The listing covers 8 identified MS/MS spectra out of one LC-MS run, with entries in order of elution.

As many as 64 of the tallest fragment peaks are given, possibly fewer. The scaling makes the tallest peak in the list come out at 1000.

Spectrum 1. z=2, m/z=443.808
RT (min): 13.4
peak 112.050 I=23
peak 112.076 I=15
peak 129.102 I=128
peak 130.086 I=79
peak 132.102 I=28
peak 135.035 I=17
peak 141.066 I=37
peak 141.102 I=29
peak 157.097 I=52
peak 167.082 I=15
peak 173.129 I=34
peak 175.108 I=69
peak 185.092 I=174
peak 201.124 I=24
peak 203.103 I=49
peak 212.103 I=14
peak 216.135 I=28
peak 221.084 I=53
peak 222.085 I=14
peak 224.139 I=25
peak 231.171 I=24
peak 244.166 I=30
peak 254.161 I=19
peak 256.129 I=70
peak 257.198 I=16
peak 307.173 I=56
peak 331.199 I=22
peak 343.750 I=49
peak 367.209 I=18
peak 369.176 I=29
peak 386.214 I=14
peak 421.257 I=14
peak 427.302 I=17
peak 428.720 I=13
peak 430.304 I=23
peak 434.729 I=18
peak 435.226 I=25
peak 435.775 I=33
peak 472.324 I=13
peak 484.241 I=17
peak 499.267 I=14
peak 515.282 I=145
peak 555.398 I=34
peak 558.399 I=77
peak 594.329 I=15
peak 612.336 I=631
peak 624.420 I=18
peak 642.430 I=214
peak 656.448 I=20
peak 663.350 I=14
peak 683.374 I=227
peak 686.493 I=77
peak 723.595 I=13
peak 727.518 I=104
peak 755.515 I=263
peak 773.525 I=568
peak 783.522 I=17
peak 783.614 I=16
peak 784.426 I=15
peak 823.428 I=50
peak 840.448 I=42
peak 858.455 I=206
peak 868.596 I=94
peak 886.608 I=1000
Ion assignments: y1 (132.102), a2 (173.129), b2 (201.124), y2 (231.171), y6²⁺ (343.750), internal KKAV (427.302), y4 (430.304), internal SKKK (472.324), y5 (558.399), b6 (656.448), y6 (686.493), a7 (727.518), b7 (755.515), y7 (773.525), prec (886.608)
Rank 1: ISKKKAVL - near certain
Protein: ATPase family AAA domain-containing protein 2 (ATAD2, Q6PL18) | Position in protein: 946-953 | Neutral mass: 885.601 Da

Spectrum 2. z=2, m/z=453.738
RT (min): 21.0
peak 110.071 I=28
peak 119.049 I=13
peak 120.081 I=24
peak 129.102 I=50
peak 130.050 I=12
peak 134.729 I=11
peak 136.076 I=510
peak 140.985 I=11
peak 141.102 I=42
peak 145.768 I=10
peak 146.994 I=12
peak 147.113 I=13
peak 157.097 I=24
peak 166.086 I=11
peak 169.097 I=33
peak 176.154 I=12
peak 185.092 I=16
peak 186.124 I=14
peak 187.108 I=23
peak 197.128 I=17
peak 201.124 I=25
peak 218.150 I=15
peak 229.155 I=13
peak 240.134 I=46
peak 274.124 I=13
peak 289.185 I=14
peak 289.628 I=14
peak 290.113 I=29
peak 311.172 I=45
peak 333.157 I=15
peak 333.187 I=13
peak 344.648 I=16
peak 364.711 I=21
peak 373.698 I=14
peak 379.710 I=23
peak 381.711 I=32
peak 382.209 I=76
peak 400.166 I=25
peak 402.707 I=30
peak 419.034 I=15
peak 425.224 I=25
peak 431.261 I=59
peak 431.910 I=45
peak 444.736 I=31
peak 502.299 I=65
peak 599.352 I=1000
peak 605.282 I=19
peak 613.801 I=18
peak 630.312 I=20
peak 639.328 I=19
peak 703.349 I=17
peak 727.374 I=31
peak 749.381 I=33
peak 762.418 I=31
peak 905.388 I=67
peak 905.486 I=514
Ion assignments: y1-H2O (129.102), imm(Y) (136.076), internal PA-CO (141.102), y1 (147.113), internal PA (169.097), y2-NH3 (201.124), y2 (218.150), internal PAA (240.134), y3 (289.185), b3-H2O (290.113), internal PAAA (311.172), y8²⁺ (381.711), internal PAAAA (382.209), y9²⁺ (425.224), y5 (431.261), prec-H2O²⁺ (444.736), y6 (502.299), y7 (599.352), y8 (762.418)
Rank 1: GSYPAAAAAK - near certain
Protein: Latent-transforming growth factor beta-binding protein 2 (LTBP2, Q14767) | Position in protein: 58-67 | Neutral mass: 905.461 Da

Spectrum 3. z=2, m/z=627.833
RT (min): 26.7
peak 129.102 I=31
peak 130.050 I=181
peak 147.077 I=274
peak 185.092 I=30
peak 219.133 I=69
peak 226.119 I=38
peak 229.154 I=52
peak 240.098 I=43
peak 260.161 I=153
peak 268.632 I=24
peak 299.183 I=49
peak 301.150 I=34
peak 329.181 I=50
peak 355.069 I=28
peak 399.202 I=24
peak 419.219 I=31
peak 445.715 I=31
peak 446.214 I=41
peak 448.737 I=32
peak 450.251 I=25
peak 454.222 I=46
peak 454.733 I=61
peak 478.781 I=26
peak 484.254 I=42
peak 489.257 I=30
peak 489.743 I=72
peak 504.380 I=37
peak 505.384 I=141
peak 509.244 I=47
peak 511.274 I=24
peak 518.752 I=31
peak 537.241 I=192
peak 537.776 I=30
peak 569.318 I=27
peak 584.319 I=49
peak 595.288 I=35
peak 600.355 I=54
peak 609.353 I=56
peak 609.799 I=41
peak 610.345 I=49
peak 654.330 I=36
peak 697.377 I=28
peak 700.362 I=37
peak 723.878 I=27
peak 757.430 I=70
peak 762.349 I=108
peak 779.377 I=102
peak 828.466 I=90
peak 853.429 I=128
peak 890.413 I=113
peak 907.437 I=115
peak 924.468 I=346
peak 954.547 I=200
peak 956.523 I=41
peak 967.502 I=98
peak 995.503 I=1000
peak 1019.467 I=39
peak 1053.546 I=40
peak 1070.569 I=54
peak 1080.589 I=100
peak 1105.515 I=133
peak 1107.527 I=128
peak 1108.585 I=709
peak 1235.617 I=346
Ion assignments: y1-NH3 (130.050), y1 (147.077), b2 (185.092), y2 (260.161), internal ARA (299.183), b9-NH3²⁺ (454.222), b10-NH3²⁺ (489.743), y11²⁺ (584.319), b6 (654.330), y7 (757.430), y8 (828.466), b8 (853.429), b9-NH3 (907.437), b9 (924.468), y9 (956.523), a10 (967.502), b10 (995.503), y10-NH3 (1053.546), y10 (1070.569), a11 (1080.589), b11 (1108.585)
Rank 1: SPNQARAQAALQ - near certain
Protein: Polypyrimidine tract-binding protein 1 (PTBP1, P26599) | Position in protein: 141-152 | Neutral mass: 1253.651 Da

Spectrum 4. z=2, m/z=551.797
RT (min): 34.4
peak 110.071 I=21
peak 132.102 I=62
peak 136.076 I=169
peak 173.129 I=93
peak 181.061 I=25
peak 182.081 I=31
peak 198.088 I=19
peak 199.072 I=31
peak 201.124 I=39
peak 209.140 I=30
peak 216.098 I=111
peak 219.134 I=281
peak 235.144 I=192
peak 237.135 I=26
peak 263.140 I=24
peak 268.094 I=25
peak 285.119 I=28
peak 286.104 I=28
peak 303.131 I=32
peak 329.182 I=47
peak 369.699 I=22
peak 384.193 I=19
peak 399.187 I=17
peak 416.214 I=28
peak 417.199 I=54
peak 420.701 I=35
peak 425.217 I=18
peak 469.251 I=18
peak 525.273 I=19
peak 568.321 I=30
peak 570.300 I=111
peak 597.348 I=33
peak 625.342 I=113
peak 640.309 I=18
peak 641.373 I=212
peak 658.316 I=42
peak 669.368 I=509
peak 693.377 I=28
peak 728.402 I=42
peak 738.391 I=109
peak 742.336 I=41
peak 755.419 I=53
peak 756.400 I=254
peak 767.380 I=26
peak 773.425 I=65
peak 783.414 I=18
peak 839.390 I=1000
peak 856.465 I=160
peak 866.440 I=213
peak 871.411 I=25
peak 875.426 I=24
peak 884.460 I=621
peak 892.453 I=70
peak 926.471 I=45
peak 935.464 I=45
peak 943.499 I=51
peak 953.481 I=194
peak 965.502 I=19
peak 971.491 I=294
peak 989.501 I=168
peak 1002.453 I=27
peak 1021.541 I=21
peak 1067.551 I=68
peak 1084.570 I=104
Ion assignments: y1 (132.102), internal NT-H2O (198.088), y2-H2O (201.124), internal NT (216.098), y2 (219.134), internal SQS-H2O (285.119), internal SQS (303.131), y3-H2O (329.182), b7-H2O²⁺ (369.699), y4-H2O (416.214), y4-NH3 (417.199), b4 (469.251), internal PRNTV (568.321), b5 (570.300), a6 (641.373), b6 (669.368), a7 (728.402), b7-H2O (738.391), b7 (756.400), a8 (856.465), b8-H2O (866.440), b8 (884.460), a9 (943.499), b9-H2O (953.481), b9 (971.491)
Rank 1: TPRNTVSQSI - near certain
Protein: Eukaryotic translation initiation factor 2A (EIF2A, Q9BY44) | Position in protein: 518-527 | Neutral mass: 1101.579 Da

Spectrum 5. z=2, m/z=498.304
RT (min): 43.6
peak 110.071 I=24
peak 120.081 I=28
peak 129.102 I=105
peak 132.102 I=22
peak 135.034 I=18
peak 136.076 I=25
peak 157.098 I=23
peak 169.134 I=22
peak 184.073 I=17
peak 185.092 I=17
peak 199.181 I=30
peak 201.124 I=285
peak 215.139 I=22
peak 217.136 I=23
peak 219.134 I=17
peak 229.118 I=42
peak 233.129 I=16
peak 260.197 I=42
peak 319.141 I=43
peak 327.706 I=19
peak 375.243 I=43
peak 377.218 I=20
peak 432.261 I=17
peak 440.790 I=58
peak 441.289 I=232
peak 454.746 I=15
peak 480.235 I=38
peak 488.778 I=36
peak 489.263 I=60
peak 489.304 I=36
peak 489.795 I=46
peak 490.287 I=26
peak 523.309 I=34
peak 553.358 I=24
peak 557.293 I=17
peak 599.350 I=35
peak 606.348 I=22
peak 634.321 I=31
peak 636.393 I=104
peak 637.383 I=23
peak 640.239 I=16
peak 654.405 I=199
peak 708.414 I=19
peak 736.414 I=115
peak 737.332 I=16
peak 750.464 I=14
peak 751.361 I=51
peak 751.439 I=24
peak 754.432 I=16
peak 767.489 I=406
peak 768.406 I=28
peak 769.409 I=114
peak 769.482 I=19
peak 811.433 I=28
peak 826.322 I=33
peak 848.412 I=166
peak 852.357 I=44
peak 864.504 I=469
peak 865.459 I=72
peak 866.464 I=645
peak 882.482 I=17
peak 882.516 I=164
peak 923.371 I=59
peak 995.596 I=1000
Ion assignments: imm(H) (110.071), y1 (132.102), a2 (201.124), b2 (229.118), y2 (260.197), y5²⁺ (327.706), y6-H2O²⁺ (375.243), y7²⁺ (440.790), prec-H2O²⁺ (489.304), prec-NH3²⁺ (489.795), internal TRHK (523.309), y4 (553.358), b5 (599.350), y5-H2O (636.393), y5-NH3 (637.383), y5 (654.405), a6 (708.414), b6 (736.414), y6-NH3 (750.464), y6 (767.489), b7 (864.504), prec (995.596)
Rank 1: DLLTRHKL - near certain
Protein: Calcium-binding protein 39 (CAB39, Q9Y376) | Position in protein: 190-197 | Neutral mass: 994.593 Da

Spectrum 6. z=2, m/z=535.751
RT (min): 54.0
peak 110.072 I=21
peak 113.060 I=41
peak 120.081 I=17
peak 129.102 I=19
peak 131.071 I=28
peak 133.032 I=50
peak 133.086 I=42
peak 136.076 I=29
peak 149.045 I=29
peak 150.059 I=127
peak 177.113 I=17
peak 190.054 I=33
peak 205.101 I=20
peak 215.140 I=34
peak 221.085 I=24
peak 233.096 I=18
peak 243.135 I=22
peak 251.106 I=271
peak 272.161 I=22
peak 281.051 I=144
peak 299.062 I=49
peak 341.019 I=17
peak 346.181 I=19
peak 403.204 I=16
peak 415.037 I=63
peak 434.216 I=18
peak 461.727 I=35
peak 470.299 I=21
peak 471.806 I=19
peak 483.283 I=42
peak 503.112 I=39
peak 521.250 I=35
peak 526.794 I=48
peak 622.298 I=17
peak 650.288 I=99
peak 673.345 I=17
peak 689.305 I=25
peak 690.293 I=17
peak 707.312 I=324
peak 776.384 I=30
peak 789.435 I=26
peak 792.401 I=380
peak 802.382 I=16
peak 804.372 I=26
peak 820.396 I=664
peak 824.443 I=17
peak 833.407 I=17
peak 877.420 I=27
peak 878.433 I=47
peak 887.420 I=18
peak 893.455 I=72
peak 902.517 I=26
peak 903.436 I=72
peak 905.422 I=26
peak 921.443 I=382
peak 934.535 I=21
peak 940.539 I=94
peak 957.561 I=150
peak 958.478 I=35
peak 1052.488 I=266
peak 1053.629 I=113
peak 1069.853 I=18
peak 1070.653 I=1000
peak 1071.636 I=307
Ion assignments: imm(Y) (136.076), y1 (150.059), y2-H2O (233.096), y2 (251.106), internal GLT (272.161), y3-H2O (346.181), y4-H2O (403.204), b3 (434.216), b4 (521.250), a5 (622.298), b5 (650.288), b6-H2O (689.305), b6 (707.312), a7 (792.401), b7-H2O (802.382), b7 (820.396), a8 (893.455), b8-H2O (903.436), b8 (921.443)
Rank 1: RNYSEGLTM - near certain
Protein: Protein transport protein Sec31A (SEC31A, O94979) | Position in protein: 1180-1188 | Neutral mass: 1069.487 Da

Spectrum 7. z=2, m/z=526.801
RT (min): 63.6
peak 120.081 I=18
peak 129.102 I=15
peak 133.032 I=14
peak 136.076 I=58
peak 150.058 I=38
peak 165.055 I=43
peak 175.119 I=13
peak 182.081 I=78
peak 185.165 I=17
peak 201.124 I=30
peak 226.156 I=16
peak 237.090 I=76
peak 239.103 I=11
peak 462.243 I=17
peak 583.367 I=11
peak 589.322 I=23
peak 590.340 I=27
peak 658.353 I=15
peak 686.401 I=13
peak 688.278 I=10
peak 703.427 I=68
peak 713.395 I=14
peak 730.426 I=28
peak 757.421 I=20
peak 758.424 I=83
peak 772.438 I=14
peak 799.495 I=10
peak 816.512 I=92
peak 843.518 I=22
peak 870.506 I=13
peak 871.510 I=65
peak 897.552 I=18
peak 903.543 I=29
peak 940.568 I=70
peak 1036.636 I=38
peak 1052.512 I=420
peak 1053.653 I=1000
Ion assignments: y1 (150.058), b2 (226.156), y2 (237.090), b5 (590.340), b6-NH3 (686.401), b6 (703.427), b7 (816.512), b8 (903.543)
Rank 1: KPHNILISM - very likely
Protein: Serine/threonine-protein kinase/endoribonuclease IRE1 (ERN1, O75460) | Position in protein: 690-698 | Neutral mass: 1051.587 Da

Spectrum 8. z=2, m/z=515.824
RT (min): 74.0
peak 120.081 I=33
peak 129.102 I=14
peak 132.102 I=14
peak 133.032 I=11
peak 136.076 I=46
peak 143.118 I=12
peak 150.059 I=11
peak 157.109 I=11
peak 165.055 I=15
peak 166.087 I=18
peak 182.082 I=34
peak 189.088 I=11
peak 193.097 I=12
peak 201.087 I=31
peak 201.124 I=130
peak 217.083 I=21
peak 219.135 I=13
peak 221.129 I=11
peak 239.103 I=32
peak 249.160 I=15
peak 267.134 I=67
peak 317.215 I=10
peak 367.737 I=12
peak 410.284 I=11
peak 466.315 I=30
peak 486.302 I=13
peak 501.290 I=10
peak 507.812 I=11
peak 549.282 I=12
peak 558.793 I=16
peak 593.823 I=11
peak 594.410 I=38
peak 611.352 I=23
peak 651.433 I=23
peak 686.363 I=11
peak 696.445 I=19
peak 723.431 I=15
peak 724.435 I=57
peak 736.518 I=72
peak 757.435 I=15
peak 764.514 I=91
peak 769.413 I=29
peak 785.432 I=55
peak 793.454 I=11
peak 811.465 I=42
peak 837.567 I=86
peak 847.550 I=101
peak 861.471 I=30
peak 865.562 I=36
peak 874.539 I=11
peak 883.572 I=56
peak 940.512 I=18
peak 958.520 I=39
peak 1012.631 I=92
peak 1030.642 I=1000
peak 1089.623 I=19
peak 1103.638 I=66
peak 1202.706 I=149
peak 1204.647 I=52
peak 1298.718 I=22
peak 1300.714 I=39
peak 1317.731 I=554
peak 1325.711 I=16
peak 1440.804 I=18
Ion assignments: imm(F) (120.081), y1 (166.087), y2 (267.134), b6-H2O²⁺ (317.215), b4 (466.315), b5 (594.410), b6 (651.433), a7 (736.518), b7 (764.514), a8 (837.567), b8-H2O (847.550), b8 (865.562), y8 (874.539), prec (1030.642)
Rank 1: RPVLKGLTF - very likely
Protein: Antigen peptide transporter 2 (TAP2, Q03519) | Position in protein: 483-491 | Neutral mass: 1029.633 Da

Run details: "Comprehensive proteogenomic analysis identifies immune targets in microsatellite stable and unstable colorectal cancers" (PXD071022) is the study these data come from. The analysed material came from Homo sapiens. The samples were not digested with a protease. Instrument | Orbitrap Ascend.